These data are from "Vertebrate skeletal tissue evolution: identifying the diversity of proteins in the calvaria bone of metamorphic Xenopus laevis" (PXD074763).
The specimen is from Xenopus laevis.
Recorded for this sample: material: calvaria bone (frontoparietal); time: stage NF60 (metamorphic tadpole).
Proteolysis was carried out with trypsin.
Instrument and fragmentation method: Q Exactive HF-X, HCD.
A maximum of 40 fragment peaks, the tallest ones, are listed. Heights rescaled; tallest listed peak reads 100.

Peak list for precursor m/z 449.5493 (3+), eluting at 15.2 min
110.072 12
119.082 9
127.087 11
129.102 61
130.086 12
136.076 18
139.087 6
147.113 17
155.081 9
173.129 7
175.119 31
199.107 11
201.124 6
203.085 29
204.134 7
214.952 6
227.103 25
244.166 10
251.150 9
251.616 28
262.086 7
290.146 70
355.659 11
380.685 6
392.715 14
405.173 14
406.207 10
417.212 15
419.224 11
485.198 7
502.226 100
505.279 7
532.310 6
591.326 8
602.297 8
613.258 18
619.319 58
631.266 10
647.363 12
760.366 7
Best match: KYNVGGPEPDDR
Reliability: secure
Not ruled out: none close
Modified residues: none
Monoisotopic mass: 1345.6262 Da
Intensity explained: 63%
Measured neutral mass: 1345.626 Da
Explained peaks:
- 127.087: int. GP-CO
- 136.076: immonium Y
- 155.081: int. GP
- 175.119: y1
- 199.107: int. PE-CO
- 227.103: int. PE
- 251.616: y4++
- 290.146: y2
- 355.659: y6-H2O++
- 405.173: y3
- 406.207: b3
- 485.198: y4-NH3
- 502.226: y4
- 505.279: b4
- 591.326: a6
- 602.297: b6-NH3
- 613.258: y5-H2O
- 619.319: b6
- 631.266: y5